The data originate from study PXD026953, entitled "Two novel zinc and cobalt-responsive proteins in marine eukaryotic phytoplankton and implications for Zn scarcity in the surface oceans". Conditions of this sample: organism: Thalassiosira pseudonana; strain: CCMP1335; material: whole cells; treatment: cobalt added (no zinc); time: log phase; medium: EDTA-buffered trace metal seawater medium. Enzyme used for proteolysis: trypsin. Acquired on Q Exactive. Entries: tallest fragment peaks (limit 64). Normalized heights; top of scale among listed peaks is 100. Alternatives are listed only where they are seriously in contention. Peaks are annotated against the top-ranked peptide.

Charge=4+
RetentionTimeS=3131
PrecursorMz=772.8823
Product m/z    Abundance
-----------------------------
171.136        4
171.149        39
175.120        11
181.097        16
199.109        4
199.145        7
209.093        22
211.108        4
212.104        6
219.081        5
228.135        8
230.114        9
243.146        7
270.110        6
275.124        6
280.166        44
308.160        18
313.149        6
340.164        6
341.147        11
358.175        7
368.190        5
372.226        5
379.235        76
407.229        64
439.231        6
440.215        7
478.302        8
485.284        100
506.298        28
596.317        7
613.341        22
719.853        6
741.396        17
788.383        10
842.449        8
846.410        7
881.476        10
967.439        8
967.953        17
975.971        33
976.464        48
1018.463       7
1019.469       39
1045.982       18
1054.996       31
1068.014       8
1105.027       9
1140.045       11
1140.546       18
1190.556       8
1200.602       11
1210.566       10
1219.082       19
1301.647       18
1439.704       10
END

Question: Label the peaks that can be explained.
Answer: 175.12 is y(1), 485.28 is y(5), 243.15 is y(5)++, 613.34 is y(6), 741.40 is y(7), 842.45 is y(8), 1200.60 is y(11), 1301.65 is y(12), 719.85 is y(13)++, 788.38 is y(14)++, 975.97 is y(17)++, 1019.47 is y(18)++, 1055.00 is y(19)++, 1140.05 is y(21)++, 1190.56 is y(22)++, 1219.08 is y(23)++, 881.48 is b(9), 596.32 is y(6)-NH3, 967.44 is y(17)-NH3++, 1045.98 is y(19)-H2O++, 1210.57 is y(23)-NH3++, 209.09 is b(2)-H2O, 308.16 is b(3)-H2O, 407.23 is b(4)-H2O, 506.30 is b(5)-H2O, 199.11 is a(2), 171.15 is internal-VV-CO, 199.15 is internal-VV, 212.10 is internal-TQ-H2O, 228.14 is internal-VQ, 230.11 is internal-TQ, 275.12 is internal-HH, 340.16 is internal-HTT, 358.18 is internal-TQQ, 1140.55 is y(21)++ M+1

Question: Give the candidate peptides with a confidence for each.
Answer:
  EPVVVQGTAVASPYDHHTTQETQQPAAAR: 99%